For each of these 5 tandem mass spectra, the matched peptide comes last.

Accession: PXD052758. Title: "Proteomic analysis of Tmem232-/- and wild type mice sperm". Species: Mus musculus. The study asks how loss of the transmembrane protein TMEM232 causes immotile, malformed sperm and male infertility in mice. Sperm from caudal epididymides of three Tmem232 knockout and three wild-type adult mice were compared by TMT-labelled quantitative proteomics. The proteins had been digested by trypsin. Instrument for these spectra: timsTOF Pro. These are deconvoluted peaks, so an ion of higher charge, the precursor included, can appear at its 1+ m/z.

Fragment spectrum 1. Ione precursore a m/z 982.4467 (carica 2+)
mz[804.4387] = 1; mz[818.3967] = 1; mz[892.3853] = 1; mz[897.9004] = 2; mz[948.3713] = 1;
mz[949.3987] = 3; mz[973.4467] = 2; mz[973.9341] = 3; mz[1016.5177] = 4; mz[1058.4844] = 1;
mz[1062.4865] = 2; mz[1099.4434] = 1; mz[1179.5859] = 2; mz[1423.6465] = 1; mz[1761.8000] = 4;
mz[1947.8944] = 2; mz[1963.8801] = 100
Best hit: MAHAMNEYPDSC[+57.0215]AVLVR (prob. 90%)
Peak assignments:
mz[804.4387] = 1 (y7); mz[818.3967] = 1 (?); mz[892.3853] = 1 (?); mz[897.9004] = 2 (?); mz[948.3713] = 1 (b8);
mz[949.3987] = 3 (?); mz[973.4467] = 2 (p-H2O++); mz[973.9341] = 3 (p-NH3++); mz[1016.5177] = 4 (y9); mz[1058.4844] = 1 (?);
mz[1062.4865] = 2 (?); mz[1099.4434] = 1 (?); mz[1179.5859] = 2 (y10); mz[1423.6465] = 1 (?); mz[1761.8000] = 4 (y15);
mz[1947.8944] = 2 (?); mz[1963.8801] = 100 (p)

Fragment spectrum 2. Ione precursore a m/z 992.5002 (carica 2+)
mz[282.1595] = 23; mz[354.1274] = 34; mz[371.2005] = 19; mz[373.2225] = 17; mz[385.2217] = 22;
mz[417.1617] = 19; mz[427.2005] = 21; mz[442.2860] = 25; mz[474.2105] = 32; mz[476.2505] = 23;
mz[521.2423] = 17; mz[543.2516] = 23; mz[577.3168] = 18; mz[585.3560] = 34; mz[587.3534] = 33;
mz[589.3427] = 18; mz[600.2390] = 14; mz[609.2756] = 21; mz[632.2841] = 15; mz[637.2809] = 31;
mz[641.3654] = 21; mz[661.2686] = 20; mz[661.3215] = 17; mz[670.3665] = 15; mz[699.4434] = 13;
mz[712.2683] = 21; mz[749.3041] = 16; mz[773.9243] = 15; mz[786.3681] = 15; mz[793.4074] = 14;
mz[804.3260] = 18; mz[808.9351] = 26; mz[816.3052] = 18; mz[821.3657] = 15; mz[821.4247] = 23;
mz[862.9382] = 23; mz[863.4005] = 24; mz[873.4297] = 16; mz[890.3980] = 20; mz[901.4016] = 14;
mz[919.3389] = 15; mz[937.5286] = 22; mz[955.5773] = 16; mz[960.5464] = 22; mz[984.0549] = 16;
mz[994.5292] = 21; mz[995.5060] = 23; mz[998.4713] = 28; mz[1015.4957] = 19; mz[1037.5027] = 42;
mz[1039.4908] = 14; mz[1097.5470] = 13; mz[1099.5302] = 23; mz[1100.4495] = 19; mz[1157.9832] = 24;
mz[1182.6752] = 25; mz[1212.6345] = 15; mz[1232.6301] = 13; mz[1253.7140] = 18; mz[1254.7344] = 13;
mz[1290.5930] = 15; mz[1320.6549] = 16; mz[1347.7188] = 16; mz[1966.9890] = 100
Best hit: EEIFGPVLTVYVYPDDK (prob. 90%)
Peak assignments:
mz[282.1595] = 23 (?); mz[354.1274] = 34 (?); mz[371.2005] = 19 (?); mz[373.2225] = 17 (?); mz[385.2217] = 22 (?);
mz[417.1617] = 19 (?); mz[427.2005] = 21 (?); mz[442.2860] = 25 (?); mz[474.2105] = 32 (y4); mz[476.2505] = 23 (?);
mz[521.2423] = 17 (?); mz[543.2516] = 23 (?); mz[577.3168] = 18 (?); mz[585.3560] = 34 (?); mz[587.3534] = 33 (?);
mz[589.3427] = 18 (?); mz[600.2390] = 14 (?); mz[609.2756] = 21 (?); mz[632.2841] = 15 (?); mz[637.2809] = 31 (y5);
mz[641.3654] = 21 (?); mz[661.2686] = 20 (?); mz[661.3215] = 17 (?); mz[670.3665] = 15 (?); mz[699.4434] = 13 (?);
mz[712.2683] = 21 (?); mz[749.3041] = 16 (?); mz[773.9243] = 15 (?); mz[786.3681] = 15 (?); mz[793.4074] = 14 (?);
mz[804.3260] = 18 (?); mz[808.9351] = 26 (?); mz[816.3052] = 18 (?); mz[821.3657] = 15 (?); mz[821.4247] = 23 (?);
mz[862.9382] = 23 (?); mz[863.4005] = 24 (?); mz[873.4297] = 16 (?); mz[890.3980] = 20 (?); mz[901.4016] = 14 (?);
mz[919.3389] = 15 (?); mz[937.5286] = 22 (?); mz[955.5773] = 16 (?); mz[960.5464] = 22 (?); mz[984.0549] = 16 (?);
mz[994.5292] = 21 (?); mz[995.5060] = 23 (?); mz[998.4713] = 28 (y8); mz[1015.4957] = 19 (?); mz[1037.5027] = 42 (?);
mz[1039.4908] = 14 (?); mz[1097.5470] = 13 (?); mz[1099.5302] = 23 (y9); mz[1100.4495] = 19 (?); mz[1157.9832] = 24 (?);
mz[1182.6752] = 25 (?); mz[1212.6345] = 15 (y10); mz[1232.6301] = 13 (?); mz[1253.7140] = 18 (?); mz[1254.7344] = 13 (?);
mz[1290.5930] = 15 (?); mz[1320.6549] = 16 (?); mz[1347.7188] = 16 (b12); mz[1966.9890] = 100 (?)

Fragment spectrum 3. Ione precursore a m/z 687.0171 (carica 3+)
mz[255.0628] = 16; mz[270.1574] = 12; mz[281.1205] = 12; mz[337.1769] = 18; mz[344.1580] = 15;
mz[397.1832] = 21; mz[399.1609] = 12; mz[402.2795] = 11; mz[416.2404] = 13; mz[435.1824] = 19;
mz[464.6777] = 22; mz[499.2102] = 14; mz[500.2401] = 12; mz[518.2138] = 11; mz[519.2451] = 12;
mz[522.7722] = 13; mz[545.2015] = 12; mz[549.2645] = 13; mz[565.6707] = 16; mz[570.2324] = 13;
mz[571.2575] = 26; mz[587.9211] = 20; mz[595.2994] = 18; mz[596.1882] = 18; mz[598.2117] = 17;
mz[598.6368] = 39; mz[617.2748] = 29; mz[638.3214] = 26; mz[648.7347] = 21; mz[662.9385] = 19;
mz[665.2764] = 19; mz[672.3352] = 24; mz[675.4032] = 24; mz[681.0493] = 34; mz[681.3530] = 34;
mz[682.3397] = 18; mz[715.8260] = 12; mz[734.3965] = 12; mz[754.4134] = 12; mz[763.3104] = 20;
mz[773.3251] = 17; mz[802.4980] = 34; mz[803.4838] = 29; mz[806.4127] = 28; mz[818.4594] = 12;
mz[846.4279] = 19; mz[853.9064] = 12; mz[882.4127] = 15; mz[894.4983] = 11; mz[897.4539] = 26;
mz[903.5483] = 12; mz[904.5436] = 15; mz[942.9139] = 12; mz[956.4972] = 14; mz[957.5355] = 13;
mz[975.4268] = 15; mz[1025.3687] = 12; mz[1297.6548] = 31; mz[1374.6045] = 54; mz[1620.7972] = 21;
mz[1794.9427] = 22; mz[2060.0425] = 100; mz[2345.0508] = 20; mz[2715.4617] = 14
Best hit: FTQAAKDYC[+57.0215]ATKWSILR (prob. 90%)
Peak assignments:
mz[255.0628] = 16 (?); mz[270.1574] = 12 (?); mz[281.1205] = 12 (?); mz[337.1769] = 18 (?); mz[344.1580] = 15 (?);
mz[397.1832] = 21 (?); mz[399.1609] = 12 (?); mz[402.2795] = 11 (?); mz[416.2404] = 13 (?); mz[435.1824] = 19 (?);
mz[464.6777] = 22 (?); mz[499.2102] = 14 (?); mz[500.2401] = 12 (?); mz[518.2138] = 11 (?); mz[519.2451] = 12 (?);
mz[522.7722] = 13 (?); mz[545.2015] = 12 (?); mz[549.2645] = 13 (?); mz[565.6707] = 16 (?); mz[570.2324] = 13 (?);
mz[571.2575] = 26 (?); mz[587.9211] = 20 (?); mz[595.2994] = 18 (?); mz[596.1882] = 18 (?); mz[598.2117] = 17 (?);
mz[598.6368] = 39 (?); mz[617.2748] = 29 (?); mz[638.3214] = 26 (?); mz[648.7347] = 21 (?); mz[662.9385] = 19 (?);
mz[665.2764] = 19 (?); mz[672.3352] = 24 (?); mz[675.4032] = 24 (?); mz[681.0493] = 34 (?); mz[681.3530] = 34 (p-NH3+++);
mz[682.3397] = 18 (?); mz[715.8260] = 12 (?); mz[734.3965] = 12 (?); mz[754.4134] = 12 (?); mz[763.3104] = 20 (?);
mz[773.3251] = 17 (?); mz[802.4980] = 34 (y6); mz[803.4838] = 29 (?); mz[806.4127] = 28 (y13++); mz[818.4594] = 12 (?);
mz[846.4279] = 19 (?); mz[853.9064] = 12 (?); mz[882.4127] = 15 (?); mz[894.4983] = 11 (?); mz[897.4539] = 26 (y15-NH3++);
mz[903.5483] = 12 (y7); mz[904.5436] = 15 (?); mz[942.9139] = 12 (?); mz[956.4972] = 14 (y16++); mz[957.5355] = 13 (?);
mz[975.4268] = 15 (?); mz[1025.3687] = 12 (?); mz[1297.6548] = 31 (?); mz[1374.6045] = 54 (?); mz[1620.7972] = 21 (?);
mz[1794.9427] = 22 (?); mz[2060.0425] = 100 (?); mz[2345.0508] = 20 (?); mz[2715.4617] = 14 (?)

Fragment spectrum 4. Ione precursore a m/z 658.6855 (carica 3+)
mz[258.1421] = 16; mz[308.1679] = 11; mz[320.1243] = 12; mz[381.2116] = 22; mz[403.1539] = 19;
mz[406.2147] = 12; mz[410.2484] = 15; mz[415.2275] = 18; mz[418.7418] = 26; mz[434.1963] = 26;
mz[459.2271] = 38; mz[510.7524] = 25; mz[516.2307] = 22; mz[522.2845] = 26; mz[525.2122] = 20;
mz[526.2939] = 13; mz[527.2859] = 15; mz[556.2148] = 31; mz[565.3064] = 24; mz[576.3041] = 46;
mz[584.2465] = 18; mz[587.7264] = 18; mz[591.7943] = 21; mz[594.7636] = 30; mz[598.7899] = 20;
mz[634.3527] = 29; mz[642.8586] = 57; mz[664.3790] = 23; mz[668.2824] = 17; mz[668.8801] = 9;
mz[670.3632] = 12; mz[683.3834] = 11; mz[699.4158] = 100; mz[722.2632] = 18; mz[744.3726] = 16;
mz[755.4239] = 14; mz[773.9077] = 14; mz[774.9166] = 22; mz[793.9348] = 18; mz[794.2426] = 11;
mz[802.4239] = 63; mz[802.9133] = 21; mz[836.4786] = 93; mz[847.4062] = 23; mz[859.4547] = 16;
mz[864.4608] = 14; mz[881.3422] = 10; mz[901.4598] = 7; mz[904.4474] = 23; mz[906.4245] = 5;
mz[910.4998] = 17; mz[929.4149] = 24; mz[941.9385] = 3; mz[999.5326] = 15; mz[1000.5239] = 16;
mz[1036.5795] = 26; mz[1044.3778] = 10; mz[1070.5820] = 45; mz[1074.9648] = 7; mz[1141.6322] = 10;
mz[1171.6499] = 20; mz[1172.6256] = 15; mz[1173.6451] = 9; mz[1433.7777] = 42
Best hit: GSLLGDFLTAYHGLEKPR (prob. 90%)
Peak assignments:
mz[258.1421] = 16 (b3); mz[308.1679] = 11 (?); mz[320.1243] = 12 (internal-GDF); mz[381.2116] = 22 (?); mz[403.1539] = 19 (?);
mz[406.2147] = 12 (?); mz[410.2484] = 15 (?); mz[415.2275] = 18 (?); mz[418.7418] = 26 (y7++); mz[434.1963] = 26 (?);
mz[459.2271] = 38 (?); mz[510.7524] = 25 (?); mz[516.2307] = 22 (?); mz[522.2845] = 26 (?); mz[525.2122] = 20 (?);
mz[526.2939] = 13 (?); mz[527.2859] = 15 (y9-NH3++); mz[556.2148] = 31 (?); mz[565.3064] = 24 (?); mz[576.3041] = 46 (?);
mz[584.2465] = 18 (?); mz[587.7264] = 18 (?); mz[591.7943] = 21 (?); mz[594.7636] = 30 (?); mz[598.7899] = 20 (?);
mz[634.3527] = 29 (y11-NH3++); mz[642.8586] = 57 (y11++); mz[664.3790] = 23 (?); mz[668.2824] = 17 (?); mz[668.8801] = 9 (?);
mz[670.3632] = 12 (?); mz[683.3834] = 11 (?); mz[699.4158] = 100 (y6); mz[722.2632] = 18 (?); mz[744.3726] = 16 (?);
mz[755.4239] = 14 (?); mz[773.9077] = 14 (y13++); mz[774.9166] = 22 (?); mz[793.9348] = 18 (?); mz[794.2426] = 11 (?);
mz[802.4239] = 63 (y14++); mz[802.9133] = 21 (?); mz[836.4786] = 93 (y7); mz[847.4062] = 23 (?); mz[859.4547] = 16 (?);
mz[864.4608] = 14 (?); mz[881.3422] = 10 (?); mz[901.4598] = 7 (?); mz[904.4474] = 23 (?); mz[906.4245] = 5 (?);
mz[910.4998] = 17 (?); mz[929.4149] = 24 (?); mz[941.9385] = 3 (?); mz[999.5326] = 15 (y8); mz[1000.5239] = 16 (?);
mz[1036.5795] = 26 (?); mz[1044.3778] = 10 (?); mz[1070.5820] = 45 (y9); mz[1074.9648] = 7 (?); mz[1141.6322] = 10 (?);
mz[1171.6499] = 20 (?); mz[1172.6256] = 15 (?); mz[1173.6451] = 9 (?); mz[1433.7777] = 42 (?)

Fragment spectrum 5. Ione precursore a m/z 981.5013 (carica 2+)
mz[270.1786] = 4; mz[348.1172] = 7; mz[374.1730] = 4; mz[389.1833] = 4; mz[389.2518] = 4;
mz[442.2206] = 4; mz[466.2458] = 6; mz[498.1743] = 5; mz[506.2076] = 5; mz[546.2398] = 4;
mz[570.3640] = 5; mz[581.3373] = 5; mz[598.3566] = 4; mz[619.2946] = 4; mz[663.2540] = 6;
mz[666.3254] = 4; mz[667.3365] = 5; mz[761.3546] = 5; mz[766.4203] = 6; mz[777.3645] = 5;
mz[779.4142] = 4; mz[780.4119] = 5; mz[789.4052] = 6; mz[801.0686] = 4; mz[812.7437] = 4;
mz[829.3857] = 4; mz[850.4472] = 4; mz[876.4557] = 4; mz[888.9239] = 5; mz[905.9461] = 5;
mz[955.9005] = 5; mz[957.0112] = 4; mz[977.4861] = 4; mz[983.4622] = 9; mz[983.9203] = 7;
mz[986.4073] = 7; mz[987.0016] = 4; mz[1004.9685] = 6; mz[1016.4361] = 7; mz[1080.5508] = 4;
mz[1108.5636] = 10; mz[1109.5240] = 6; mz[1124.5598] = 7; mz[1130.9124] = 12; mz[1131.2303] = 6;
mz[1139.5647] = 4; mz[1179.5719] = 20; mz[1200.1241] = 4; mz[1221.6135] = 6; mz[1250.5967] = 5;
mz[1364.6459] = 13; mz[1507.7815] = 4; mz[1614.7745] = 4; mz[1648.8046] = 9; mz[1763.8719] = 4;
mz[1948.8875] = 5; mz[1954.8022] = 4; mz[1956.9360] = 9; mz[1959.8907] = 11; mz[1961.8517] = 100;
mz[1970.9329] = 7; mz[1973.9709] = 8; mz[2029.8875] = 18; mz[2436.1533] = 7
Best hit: VVATNLNAAEEALEAYQR (prob. 99%)
Peak assignments:
mz[270.1786] = 4 (b3); mz[348.1172] = 7 (?); mz[374.1730] = 4 (?); mz[389.1833] = 4 (?); mz[389.2518] = 4 (?);
mz[442.2206] = 4 (?); mz[466.2458] = 6 (y3); mz[498.1743] = 5 (?); mz[506.2076] = 5 (?); mz[546.2398] = 4 (?);
mz[570.3640] = 5 (a6); mz[581.3373] = 5 (b6-NH3); mz[598.3566] = 4 (b6); mz[619.2946] = 4 (?); mz[663.2540] = 6 (?);
mz[666.3254] = 4 (y5); mz[667.3365] = 5 (?); mz[761.3546] = 5 (?); mz[766.4203] = 6 (b8-NH3); mz[777.3645] = 5 (?);
mz[779.4142] = 4 (y6); mz[780.4119] = 5 (?); mz[789.4052] = 6 (?); mz[801.0686] = 4 (?); mz[812.7437] = 4 (?);
mz[829.3857] = 4 (?); mz[850.4472] = 4 (y7); mz[876.4557] = 4 (?); mz[888.9239] = 5 (?); mz[905.9461] = 5 (?);
mz[955.9005] = 5 (?); mz[957.0112] = 4 (?); mz[977.4861] = 4 (?); mz[983.4622] = 9 (?); mz[983.9203] = 7 (?);
mz[986.4073] = 7 (?); mz[987.0016] = 4 (?); mz[1004.9685] = 6 (?); mz[1016.4361] = 7 (?); mz[1080.5508] = 4 (?);
mz[1108.5636] = 10 (?); mz[1109.5240] = 6 (?); mz[1124.5598] = 7 (?); mz[1130.9124] = 12 (?); mz[1131.2303] = 6 (?);
mz[1139.5647] = 4 (?); mz[1179.5719] = 20 (y10); mz[1200.1241] = 4 (?); mz[1221.6135] = 6 (?); mz[1250.5967] = 5 (y11);
mz[1364.6459] = 13 (y12); mz[1507.7815] = 4 (?); mz[1614.7745] = 4 (?); mz[1648.8046] = 9 (?); mz[1763.8719] = 4 (y16);
mz[1948.8875] = 5 (?); mz[1954.8022] = 4 (?); mz[1956.9360] = 9 (?); mz[1959.8907] = 11 (?); mz[1961.8517] = 100 (?);
mz[1970.9329] = 7 (?); mz[1973.9709] = 8 (?); mz[2029.8875] = 18 (?); mz[2436.1533] = 7 (?)